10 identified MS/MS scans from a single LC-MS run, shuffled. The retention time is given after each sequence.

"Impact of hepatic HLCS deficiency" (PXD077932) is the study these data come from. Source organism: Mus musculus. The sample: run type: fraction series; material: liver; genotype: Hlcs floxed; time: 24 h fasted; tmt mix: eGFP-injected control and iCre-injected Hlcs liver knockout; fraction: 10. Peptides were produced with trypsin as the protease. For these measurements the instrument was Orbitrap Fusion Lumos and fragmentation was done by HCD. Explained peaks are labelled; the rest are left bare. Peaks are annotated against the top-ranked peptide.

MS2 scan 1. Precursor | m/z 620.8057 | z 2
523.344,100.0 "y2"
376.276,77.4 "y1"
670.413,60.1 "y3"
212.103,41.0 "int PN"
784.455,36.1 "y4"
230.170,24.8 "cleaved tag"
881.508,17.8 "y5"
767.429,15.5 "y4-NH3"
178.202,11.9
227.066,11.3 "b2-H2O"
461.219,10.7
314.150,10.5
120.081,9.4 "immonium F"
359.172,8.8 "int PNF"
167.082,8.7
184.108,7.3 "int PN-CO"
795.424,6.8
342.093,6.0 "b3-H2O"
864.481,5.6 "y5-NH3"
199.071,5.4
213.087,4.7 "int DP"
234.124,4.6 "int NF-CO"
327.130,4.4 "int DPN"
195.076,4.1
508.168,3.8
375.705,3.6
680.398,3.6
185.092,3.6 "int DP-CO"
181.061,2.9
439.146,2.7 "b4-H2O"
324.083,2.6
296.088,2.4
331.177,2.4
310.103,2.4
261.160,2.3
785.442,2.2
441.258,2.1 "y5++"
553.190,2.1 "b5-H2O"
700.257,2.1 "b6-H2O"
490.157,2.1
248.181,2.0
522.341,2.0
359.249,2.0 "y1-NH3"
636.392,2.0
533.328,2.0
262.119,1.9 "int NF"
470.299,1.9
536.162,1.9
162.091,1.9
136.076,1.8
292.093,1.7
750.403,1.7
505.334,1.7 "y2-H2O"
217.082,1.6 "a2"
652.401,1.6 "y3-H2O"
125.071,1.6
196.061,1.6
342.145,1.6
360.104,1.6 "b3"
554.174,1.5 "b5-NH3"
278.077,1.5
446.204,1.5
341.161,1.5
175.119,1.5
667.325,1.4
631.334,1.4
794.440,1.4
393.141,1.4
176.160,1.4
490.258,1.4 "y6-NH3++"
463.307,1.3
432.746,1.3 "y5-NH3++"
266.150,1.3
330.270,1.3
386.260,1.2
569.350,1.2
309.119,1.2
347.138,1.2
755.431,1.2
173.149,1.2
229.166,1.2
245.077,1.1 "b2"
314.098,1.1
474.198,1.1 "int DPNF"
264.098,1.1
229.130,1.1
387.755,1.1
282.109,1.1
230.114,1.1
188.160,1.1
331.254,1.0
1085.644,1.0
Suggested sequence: EDDPNFFK(tmt), confident, 99%
tR = 53.2 min

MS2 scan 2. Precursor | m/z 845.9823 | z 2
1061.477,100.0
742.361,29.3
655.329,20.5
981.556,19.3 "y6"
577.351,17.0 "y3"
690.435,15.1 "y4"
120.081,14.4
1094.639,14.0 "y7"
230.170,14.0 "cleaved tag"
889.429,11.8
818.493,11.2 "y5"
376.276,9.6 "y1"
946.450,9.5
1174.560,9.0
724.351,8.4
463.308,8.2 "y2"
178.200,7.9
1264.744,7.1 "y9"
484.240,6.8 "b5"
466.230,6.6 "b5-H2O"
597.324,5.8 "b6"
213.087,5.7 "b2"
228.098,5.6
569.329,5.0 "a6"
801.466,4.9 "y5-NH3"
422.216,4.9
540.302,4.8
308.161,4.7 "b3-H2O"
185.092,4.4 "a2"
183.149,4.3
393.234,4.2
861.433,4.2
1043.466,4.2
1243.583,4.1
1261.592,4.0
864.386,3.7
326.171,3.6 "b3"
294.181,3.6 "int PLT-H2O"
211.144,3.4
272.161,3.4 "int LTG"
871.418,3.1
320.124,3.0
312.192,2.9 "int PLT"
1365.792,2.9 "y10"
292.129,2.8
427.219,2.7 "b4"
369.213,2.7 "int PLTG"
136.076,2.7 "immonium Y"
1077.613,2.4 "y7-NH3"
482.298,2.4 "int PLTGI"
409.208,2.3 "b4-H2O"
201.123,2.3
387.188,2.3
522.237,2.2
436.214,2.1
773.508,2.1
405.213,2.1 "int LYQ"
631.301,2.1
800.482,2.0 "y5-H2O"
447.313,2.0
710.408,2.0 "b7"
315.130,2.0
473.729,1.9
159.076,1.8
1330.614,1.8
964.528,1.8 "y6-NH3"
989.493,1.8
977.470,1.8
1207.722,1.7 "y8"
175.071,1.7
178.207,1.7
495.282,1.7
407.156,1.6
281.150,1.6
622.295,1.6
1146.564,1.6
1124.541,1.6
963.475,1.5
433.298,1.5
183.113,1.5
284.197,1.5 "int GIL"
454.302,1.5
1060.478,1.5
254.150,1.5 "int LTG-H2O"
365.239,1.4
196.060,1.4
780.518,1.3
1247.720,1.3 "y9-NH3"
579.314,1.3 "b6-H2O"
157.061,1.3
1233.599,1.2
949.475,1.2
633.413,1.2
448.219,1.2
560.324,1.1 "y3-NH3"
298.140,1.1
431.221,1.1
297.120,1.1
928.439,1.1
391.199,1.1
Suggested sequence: DPLTGILYQINSK(tmt), confident, 99%
tR = 71.1 min

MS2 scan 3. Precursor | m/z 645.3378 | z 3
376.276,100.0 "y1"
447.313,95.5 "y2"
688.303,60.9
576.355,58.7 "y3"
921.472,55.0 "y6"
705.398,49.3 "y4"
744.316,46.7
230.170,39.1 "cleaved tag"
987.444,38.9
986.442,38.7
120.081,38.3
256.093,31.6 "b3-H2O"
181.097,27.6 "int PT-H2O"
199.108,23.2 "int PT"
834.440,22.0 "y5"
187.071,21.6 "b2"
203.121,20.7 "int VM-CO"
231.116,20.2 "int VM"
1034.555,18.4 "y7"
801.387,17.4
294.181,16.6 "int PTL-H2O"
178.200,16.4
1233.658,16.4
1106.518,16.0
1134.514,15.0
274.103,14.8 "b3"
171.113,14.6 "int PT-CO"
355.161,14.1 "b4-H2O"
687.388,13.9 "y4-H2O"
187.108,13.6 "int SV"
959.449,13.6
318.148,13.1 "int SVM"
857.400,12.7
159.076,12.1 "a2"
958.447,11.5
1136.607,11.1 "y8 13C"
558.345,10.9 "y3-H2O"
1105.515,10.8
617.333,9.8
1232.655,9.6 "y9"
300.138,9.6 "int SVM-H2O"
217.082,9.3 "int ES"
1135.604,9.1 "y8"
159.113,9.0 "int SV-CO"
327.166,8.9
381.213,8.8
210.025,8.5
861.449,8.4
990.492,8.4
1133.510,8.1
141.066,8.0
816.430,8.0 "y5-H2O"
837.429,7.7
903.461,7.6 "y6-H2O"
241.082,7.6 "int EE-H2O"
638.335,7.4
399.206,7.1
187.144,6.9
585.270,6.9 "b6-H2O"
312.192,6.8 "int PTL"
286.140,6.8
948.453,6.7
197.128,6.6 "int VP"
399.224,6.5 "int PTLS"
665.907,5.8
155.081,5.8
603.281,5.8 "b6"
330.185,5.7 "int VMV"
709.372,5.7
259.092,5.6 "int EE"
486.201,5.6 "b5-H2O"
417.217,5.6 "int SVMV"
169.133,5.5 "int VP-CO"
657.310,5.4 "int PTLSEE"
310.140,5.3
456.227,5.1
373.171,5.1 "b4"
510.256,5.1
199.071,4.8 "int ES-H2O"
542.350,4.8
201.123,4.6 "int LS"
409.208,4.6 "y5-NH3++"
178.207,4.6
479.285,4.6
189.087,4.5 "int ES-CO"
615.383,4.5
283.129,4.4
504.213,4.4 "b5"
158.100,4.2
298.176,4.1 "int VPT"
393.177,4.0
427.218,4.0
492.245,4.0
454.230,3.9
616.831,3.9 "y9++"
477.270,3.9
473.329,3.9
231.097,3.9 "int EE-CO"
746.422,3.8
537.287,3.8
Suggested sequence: GESVMVVPTLSEEEAK(tmt), confident, 99%
tR = 58.6 min

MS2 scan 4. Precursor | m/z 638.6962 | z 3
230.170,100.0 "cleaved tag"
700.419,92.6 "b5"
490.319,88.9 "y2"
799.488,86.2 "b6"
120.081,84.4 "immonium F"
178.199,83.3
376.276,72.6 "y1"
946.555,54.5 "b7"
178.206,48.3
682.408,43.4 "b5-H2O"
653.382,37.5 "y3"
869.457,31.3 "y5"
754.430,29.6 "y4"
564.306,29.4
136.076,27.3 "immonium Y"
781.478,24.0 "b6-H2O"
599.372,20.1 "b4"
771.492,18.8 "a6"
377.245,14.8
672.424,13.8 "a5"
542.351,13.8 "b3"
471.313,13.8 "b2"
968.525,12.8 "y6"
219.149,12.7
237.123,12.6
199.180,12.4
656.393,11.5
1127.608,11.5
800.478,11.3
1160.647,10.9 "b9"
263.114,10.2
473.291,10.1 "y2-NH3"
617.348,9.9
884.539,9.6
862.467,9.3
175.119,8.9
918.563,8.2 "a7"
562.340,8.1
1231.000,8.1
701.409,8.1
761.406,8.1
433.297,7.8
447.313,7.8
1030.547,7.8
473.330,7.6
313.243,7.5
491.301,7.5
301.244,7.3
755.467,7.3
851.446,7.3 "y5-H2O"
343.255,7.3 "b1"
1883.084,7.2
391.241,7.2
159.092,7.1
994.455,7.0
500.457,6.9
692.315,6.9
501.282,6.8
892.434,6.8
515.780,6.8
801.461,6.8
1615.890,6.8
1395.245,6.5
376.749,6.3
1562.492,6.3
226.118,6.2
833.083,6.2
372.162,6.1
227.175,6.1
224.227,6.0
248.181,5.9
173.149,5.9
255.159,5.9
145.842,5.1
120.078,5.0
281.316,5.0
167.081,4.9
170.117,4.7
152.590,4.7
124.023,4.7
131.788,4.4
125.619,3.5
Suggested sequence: (tmt)-LQAGTVFVN(deam)TYNK(tmt), confident, 99%
tR = 61.6 min

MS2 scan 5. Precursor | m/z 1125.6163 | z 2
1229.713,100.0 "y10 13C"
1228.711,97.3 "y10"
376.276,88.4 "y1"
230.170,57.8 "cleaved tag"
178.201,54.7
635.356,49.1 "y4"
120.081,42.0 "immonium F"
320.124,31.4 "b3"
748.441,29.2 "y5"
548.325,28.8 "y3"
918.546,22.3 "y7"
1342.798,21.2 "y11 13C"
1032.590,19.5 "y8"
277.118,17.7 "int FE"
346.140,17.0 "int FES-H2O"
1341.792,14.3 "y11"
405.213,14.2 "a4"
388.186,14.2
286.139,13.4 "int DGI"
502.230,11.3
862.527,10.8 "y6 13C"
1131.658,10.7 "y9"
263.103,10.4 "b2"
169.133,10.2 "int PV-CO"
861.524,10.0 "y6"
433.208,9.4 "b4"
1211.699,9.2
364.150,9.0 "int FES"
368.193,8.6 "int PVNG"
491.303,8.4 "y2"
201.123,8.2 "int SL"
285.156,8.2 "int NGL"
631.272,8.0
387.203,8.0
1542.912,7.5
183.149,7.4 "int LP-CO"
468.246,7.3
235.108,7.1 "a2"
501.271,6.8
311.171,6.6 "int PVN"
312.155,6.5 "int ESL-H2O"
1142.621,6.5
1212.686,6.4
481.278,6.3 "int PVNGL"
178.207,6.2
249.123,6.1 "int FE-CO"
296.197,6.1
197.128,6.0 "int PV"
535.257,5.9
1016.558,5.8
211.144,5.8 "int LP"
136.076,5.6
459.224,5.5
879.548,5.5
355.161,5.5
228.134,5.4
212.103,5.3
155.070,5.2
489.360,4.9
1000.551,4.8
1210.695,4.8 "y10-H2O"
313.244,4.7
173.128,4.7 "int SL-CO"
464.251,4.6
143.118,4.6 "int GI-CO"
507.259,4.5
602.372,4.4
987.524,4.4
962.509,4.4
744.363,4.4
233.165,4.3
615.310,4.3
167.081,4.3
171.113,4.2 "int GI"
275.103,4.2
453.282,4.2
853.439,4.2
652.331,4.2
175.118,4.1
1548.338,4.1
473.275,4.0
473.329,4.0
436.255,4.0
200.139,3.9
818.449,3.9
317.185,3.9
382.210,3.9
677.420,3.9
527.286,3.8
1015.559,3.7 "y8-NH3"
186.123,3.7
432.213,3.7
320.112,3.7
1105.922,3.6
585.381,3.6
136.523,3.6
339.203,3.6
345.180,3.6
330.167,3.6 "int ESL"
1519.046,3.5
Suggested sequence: FDGIFESLLPVNGLLSGDK(tmt), confident, 99%
tR = 80.8 min

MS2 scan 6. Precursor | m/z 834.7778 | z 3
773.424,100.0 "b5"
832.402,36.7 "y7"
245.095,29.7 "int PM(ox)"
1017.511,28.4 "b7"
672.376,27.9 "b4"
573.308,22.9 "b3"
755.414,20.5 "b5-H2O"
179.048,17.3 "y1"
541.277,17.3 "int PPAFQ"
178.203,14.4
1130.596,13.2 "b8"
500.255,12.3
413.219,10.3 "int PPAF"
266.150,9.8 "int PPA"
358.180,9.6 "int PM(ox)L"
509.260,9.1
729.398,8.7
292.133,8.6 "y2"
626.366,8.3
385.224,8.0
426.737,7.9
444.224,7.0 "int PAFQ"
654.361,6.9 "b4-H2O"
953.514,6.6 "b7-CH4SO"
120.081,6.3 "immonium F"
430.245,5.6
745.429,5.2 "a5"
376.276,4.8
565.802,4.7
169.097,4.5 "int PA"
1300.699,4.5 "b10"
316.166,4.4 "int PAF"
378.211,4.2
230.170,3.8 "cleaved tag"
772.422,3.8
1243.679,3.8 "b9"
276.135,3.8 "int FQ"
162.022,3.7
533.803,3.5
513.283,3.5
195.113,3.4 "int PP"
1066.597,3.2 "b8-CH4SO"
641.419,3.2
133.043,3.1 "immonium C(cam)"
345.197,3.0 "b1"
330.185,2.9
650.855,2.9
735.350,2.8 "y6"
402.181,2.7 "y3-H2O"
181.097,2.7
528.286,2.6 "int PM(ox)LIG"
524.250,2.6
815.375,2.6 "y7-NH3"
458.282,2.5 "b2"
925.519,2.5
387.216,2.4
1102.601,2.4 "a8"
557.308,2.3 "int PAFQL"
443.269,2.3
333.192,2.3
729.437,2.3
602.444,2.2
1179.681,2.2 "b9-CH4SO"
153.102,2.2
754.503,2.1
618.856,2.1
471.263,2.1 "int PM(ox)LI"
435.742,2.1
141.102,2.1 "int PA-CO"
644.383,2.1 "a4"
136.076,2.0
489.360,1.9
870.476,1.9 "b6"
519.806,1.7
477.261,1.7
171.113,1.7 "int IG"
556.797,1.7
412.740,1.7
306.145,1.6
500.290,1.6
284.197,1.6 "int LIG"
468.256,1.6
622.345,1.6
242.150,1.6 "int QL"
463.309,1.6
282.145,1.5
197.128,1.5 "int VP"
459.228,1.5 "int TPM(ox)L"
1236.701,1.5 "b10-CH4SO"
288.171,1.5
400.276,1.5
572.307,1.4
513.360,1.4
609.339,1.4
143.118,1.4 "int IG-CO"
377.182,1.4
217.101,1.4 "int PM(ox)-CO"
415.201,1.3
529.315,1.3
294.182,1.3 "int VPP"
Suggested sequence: (tmt)-DIDVTPM(ox)LIGLASVPPAFQLC(cam), confident, 99%
tR = 81.1 min

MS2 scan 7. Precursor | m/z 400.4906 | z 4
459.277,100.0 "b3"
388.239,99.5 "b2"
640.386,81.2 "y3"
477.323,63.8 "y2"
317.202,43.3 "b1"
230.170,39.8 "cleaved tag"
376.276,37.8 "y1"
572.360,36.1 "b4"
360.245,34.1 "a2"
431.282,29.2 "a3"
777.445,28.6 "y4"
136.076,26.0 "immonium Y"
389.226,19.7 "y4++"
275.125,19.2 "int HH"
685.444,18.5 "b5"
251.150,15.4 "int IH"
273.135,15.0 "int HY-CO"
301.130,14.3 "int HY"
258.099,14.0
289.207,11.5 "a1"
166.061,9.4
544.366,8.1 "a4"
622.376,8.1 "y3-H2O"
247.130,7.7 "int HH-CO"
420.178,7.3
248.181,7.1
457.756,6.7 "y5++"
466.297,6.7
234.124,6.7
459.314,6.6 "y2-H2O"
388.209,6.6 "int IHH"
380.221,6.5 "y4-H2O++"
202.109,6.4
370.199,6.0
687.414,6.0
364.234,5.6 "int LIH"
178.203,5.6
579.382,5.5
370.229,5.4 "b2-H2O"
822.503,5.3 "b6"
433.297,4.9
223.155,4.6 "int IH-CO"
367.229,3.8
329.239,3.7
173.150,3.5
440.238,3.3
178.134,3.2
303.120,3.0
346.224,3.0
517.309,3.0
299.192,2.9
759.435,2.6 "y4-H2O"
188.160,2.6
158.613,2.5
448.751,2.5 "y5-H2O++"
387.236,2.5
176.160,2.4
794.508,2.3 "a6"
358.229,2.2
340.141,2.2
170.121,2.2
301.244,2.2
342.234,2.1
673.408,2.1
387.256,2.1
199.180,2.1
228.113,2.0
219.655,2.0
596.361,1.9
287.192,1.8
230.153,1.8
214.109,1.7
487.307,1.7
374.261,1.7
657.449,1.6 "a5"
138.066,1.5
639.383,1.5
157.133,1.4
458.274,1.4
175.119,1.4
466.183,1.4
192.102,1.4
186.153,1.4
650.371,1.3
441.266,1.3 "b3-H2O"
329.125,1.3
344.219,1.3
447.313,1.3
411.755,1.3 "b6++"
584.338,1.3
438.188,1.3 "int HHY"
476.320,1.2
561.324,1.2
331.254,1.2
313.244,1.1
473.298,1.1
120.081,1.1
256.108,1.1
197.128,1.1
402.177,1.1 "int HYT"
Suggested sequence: (tmt)-SAALIHHYTK(tmt), confident, 99%
tR = 35.7 min

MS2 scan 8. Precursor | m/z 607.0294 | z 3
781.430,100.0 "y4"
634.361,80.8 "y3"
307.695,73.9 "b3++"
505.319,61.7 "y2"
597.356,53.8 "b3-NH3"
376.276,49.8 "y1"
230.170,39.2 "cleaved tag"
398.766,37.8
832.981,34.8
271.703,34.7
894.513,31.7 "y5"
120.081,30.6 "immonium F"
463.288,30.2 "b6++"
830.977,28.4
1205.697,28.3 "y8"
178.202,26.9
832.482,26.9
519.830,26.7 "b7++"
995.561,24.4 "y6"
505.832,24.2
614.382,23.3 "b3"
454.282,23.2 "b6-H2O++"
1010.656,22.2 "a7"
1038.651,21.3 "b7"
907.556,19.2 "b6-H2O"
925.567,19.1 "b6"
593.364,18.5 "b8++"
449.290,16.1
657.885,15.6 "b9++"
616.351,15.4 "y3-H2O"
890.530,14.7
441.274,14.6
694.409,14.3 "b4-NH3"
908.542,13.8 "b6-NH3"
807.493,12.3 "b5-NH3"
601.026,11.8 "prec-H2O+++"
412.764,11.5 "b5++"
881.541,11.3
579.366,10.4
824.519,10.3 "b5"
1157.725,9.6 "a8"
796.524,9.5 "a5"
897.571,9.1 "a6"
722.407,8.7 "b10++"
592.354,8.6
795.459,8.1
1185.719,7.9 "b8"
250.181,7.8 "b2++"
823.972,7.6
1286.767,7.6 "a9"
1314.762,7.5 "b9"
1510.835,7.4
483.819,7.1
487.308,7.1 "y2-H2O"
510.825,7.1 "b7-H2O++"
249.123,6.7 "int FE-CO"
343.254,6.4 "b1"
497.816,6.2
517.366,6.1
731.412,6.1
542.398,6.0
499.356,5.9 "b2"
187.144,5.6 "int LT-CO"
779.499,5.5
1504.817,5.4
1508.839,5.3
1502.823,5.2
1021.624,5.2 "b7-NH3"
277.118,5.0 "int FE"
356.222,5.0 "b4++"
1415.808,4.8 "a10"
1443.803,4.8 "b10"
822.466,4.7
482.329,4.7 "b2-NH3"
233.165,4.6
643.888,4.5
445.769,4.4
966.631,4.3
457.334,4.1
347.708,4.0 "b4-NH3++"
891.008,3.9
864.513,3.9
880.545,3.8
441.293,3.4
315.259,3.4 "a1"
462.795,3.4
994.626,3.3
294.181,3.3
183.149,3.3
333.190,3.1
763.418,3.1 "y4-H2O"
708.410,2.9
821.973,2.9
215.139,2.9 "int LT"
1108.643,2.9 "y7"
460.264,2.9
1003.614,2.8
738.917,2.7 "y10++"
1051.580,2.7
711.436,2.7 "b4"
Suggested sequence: (tmt)-IRDPLTLFEEK(tmt), confident, 99%
tR = 67.0 min

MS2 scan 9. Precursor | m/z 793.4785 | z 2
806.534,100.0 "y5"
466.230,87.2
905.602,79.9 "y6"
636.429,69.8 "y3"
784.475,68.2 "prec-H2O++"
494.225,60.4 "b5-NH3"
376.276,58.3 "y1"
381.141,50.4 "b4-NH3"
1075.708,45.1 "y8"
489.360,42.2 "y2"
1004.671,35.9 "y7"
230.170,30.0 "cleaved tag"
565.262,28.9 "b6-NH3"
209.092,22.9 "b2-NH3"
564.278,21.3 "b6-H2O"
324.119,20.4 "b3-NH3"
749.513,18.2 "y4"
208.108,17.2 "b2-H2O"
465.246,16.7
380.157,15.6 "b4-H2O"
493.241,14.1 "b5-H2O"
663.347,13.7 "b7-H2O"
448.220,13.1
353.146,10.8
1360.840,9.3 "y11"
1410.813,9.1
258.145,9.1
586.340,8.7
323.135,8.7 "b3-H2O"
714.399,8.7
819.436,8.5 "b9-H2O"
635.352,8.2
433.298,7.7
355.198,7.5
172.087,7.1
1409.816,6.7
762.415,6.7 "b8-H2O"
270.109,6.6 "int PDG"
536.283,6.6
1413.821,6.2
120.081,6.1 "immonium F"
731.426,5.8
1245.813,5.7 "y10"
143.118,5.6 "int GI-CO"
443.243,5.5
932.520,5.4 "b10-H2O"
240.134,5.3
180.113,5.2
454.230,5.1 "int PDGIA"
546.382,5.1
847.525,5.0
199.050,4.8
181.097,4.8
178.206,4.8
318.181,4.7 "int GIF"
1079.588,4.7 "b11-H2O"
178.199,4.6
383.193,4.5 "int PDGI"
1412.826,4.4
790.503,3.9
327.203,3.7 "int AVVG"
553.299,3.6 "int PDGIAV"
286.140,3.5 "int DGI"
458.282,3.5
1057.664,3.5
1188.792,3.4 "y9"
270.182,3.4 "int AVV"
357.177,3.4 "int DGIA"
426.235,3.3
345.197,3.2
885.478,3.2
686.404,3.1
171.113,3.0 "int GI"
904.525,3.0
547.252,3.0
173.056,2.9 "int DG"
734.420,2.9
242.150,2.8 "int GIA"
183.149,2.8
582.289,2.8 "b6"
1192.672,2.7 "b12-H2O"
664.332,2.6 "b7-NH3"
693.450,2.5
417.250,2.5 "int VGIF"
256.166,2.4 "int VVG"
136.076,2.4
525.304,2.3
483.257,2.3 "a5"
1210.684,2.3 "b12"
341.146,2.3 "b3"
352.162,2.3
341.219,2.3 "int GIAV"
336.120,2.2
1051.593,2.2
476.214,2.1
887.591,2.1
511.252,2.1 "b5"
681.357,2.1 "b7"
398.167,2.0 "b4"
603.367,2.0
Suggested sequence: QPDGIAVVGIFLK(tmt), confident, 99%
tR = 72.3 min

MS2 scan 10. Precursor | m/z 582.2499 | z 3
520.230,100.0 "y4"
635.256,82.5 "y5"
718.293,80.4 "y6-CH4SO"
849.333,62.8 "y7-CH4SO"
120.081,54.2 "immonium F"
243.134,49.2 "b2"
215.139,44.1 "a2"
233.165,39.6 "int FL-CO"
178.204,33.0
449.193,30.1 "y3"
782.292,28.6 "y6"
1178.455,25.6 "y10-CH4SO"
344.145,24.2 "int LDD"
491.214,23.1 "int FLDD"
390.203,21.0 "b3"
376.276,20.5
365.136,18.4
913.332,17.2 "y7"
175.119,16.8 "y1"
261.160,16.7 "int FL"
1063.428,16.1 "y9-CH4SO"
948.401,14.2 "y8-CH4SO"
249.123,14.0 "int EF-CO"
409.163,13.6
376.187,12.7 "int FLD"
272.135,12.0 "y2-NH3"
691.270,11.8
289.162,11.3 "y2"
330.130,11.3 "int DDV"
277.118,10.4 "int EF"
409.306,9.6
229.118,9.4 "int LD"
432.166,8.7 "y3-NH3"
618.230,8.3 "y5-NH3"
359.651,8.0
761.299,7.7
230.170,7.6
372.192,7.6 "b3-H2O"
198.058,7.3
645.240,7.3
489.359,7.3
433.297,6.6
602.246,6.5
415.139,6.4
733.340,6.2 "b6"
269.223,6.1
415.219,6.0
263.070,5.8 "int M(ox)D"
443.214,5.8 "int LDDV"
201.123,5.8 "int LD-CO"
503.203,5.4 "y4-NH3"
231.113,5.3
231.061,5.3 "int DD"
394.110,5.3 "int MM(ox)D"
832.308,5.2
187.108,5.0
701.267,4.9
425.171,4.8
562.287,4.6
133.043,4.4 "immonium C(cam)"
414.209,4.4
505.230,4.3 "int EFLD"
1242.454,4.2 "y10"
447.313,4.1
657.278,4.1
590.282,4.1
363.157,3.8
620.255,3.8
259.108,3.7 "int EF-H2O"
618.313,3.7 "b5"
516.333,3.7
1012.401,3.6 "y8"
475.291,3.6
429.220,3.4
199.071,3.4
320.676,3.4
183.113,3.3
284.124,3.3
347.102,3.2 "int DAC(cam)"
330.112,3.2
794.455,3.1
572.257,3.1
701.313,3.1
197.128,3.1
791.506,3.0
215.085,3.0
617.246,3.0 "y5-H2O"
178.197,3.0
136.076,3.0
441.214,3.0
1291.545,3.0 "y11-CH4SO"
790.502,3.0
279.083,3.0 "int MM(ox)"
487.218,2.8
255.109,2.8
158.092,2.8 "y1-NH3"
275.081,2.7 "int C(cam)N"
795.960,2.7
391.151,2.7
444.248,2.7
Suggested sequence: IEFLDDVMM(ox)DAC(cam)NR, confident, 98%
tR = 66.0 min